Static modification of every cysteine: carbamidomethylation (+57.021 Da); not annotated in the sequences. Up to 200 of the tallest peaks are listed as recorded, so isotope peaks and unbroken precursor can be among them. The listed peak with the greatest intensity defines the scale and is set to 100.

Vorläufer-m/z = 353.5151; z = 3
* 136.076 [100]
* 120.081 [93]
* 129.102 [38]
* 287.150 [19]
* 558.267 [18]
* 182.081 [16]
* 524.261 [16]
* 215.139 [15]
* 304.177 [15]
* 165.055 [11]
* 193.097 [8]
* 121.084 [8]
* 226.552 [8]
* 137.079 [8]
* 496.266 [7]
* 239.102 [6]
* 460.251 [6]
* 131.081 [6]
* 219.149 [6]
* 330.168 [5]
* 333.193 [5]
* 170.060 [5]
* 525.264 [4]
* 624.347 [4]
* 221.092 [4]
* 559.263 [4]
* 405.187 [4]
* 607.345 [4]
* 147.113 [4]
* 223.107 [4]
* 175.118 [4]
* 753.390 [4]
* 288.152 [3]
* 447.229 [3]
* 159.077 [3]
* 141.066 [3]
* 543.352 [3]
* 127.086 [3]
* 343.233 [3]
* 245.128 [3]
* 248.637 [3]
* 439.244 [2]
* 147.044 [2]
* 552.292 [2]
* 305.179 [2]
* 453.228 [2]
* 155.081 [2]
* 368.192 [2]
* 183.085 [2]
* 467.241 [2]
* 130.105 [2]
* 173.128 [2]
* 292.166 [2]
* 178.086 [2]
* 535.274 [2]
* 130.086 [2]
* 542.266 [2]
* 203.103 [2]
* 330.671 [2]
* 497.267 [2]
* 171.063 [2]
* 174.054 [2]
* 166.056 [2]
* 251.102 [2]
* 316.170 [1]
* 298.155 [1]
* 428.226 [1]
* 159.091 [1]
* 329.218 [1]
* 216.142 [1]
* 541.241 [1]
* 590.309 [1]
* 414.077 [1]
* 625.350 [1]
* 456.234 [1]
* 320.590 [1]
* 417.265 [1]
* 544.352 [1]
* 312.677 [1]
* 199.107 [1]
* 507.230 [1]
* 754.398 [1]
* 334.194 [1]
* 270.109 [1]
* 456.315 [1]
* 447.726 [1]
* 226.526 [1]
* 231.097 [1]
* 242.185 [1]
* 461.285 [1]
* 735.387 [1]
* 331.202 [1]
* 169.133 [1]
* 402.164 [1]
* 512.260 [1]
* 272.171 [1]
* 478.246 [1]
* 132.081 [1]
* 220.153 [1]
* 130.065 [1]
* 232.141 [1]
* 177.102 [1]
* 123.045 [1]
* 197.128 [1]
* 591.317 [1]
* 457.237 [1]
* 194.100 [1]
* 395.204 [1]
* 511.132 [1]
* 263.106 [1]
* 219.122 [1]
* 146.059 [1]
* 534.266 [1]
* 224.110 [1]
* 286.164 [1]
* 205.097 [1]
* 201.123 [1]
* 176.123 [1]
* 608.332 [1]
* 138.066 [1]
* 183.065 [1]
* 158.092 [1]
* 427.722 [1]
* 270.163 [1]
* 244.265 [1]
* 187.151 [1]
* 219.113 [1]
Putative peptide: FGTEYKWK - strong
Modified residues: none
Molecular formula: C52H71N11O13
Theoretical neutral mass: 1057.5233 Da
Precursor mass error: +0.2 ppm
Intensity explained: 51%
Bond coverage: 7 of 7
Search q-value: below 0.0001
Cleavage: one end was not made by the enzyme
Order not fixed by the main ion series: none
Assignments: imm(F) 120.081 | imm(F) 13C 121.084 | y1-H2O 129.102 | y1-NH3 130.086 | y1-H2O 13C 130.105 | int GT-CO 131.081 | imm(Y) 136.076 | imm(Y) 13C 137.079 | int GT-H2O 141.066 | y1 147.113 | int GT 159.077 | imm(W) 159.091 | a2 177.102 | int TE-CO 203.103 | b2 205.097 | int TE 231.097 | int YK 292.166 | y4^2 312.677 | y2-NH3 316.170 | y2 333.193 | y2 13C 334.194 | y5-H2O^2 368.192 | y6^2 427.722 | y7-H2O^2 447.229 | y7^2 456.234 | y3 461.285 | int YKW 478.246 | y4 624.347 | y4 13C 625.350 | y5-H2O 735.387 | y5 753.390 | y5 13C 754.398

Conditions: The sample was prepared from Fervidobacterium pennivorans DSM 9078. Experimental condition: strain: DSM 9078; genome: CP003260. For digestion, trypsin was used. Instrument of acquisition: Orbitrap Exploris 480.